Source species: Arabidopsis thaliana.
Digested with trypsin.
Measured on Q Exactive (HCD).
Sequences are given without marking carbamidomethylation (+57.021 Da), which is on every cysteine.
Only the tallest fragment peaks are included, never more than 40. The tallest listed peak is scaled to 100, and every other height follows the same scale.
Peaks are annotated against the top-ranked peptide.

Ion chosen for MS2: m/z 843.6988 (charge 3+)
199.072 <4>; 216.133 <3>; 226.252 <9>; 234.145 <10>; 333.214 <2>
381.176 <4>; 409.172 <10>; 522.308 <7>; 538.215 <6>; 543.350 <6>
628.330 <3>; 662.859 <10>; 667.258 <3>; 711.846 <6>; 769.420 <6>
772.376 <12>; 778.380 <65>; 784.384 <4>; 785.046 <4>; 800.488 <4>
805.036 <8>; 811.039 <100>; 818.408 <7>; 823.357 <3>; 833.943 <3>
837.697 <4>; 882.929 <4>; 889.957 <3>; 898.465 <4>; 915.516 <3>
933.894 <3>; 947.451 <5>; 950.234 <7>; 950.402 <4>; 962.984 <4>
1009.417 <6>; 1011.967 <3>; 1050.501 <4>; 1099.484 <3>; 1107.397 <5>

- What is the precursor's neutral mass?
  2528.075 Da, calculated as (m/z − 1.00728) × 3.

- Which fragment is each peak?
  234.145: y2 +SK | 333.214: y3 +V | 543.350: y5 +PI | 800.488: y7 +EK | 915.516: y8 +D | 522.308: y9^2+ +K | 711.846: y12^2+ +PS[Phospho]D | 818.408: y14^2+ +GR | 882.929: y15^2+ +E | 947.451: y16^2+ +E | 1011.967: y17^2+ +E | 1107.397: b9 | 216.133: y2-18 | 662.859: y12-98^2+ | 769.420: y14-98^2+ | 833.943: y15-98^2+ | 898.465: y16-98^2+ | 962.984: y17-98^2+ | 409.172: b4-98 | 538.215: b5-98 | 667.258: b6-98 | 1009.417: b9-98 | 1099.484: b19-98^2+ | 811.039: precursor-98^3+ | 837.697: precursor-18^3+

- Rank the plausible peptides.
  [Gln->pyro-Glu]-QVS[Phospho]EEEEGRPS[Phospho]DKDEKPIVSK (0.99)

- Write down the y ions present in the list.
  y2, y3, y5, y7, y8, y9, y12, y14, y15, y16 and y17.

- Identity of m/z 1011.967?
  mz=1011.967; ion=y17^2+; description=the last 17 residues (EEEGRPSDKDEKPIVSK), charge 2+

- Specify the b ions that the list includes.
  b9.

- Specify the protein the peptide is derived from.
  DNA-binding bromodomain-containing protein (At3g57980, A0A1I9LTJ3), residues 463 to 483; it is shared, with other genes numbering 4.